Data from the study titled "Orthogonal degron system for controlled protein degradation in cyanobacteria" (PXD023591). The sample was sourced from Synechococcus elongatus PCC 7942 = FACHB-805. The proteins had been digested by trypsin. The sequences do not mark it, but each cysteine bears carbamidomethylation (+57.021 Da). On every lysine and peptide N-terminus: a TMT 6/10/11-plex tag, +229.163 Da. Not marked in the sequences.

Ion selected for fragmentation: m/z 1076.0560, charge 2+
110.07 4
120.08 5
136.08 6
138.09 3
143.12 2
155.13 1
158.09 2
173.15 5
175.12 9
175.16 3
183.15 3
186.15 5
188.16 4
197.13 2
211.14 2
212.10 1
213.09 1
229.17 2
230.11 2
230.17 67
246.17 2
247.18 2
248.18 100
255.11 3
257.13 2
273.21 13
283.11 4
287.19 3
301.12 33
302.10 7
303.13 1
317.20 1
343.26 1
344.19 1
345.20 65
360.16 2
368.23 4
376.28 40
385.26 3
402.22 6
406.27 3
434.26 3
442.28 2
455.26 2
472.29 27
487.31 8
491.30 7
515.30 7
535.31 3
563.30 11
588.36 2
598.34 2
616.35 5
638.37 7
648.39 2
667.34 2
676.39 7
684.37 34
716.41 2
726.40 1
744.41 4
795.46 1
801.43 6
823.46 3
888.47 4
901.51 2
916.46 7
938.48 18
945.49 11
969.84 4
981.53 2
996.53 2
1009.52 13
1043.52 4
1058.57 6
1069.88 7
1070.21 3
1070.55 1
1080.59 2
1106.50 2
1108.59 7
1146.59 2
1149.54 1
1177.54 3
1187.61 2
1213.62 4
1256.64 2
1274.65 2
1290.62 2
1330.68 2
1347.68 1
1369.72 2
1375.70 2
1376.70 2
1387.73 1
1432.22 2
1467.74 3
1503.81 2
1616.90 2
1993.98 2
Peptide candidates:
1) GFELFDAVPFDPDSPLR (99%)
Mods: only the fixed ones
Elemental formula: C98[13C]4H148N21[15N]O29
Precursor mass error: +4.1 ppm
Matched intensity: 35%
Backbone bonds with an ion: 12 of 16
From protein: Nitrate import ATP-binding protein NrtC (nrtC, P38045)
Position in protein: 621-637
Species: Synechococcus elongatus
Order not fixed by the main ion series: P9-D11, P12-D13, P15-L16
Fragment matches: 120.08 imm. F | 158.09 y1-NH3 | 175.12 y1 | 230.17 whole tag | 287.19 b1 | 344.19 int VPF | 360.16 int PFD | 368.23 y3-NH3 | 385.26 y3 | 406.27 a2 | 434.26 b2 | 455.26 y4-NH3 | 472.29 y4 | 535.31 a3 | 563.30 b3 | 648.39 a4 | 667.34 y6-NH3 | 676.39 b4 | 684.37 y6 | 795.46 a5 | 823.46 b5 | 938.48 b6 | 981.53 a7 | 1009.52 b7 | 1043.52 y9 | 1080.59 a8 | 1108.59 b8 | 1213.62 y11 | 1467.74 b11